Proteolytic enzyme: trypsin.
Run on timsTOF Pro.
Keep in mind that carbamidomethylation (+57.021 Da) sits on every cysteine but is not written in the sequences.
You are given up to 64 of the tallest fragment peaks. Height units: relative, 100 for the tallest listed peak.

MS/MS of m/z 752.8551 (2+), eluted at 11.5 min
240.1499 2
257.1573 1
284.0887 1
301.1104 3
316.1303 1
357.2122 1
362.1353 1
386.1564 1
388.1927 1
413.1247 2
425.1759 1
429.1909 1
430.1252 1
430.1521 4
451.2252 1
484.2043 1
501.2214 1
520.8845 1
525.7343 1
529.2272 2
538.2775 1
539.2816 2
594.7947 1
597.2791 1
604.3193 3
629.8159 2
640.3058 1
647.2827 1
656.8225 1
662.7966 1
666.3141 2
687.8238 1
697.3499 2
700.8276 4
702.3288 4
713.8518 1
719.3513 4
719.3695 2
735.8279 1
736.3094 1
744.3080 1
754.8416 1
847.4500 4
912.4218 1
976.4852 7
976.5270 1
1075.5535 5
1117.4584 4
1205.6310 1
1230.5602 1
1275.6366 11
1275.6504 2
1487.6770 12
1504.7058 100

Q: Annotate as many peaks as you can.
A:
257.1573	y2-H2O
284.0887	b3-NH3
301.1104	b3
357.2122	int(VEK)
413.1247	b4-NH3
429.1909	int(AEVE)
430.1521	b4
529.2272	b5
538.2775	y9++
604.3193	y5
629.8159	y11-NH3++
702.3288	y6-NH3
719.3513	y6
847.4500	y7
976.4852	y8
1075.5535	y9
1117.4584	b10
1230.5602	b11
1275.6366	y11
1504.7058	precursor

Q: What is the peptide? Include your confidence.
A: NDAEVEKDSELQK
Reliability: confident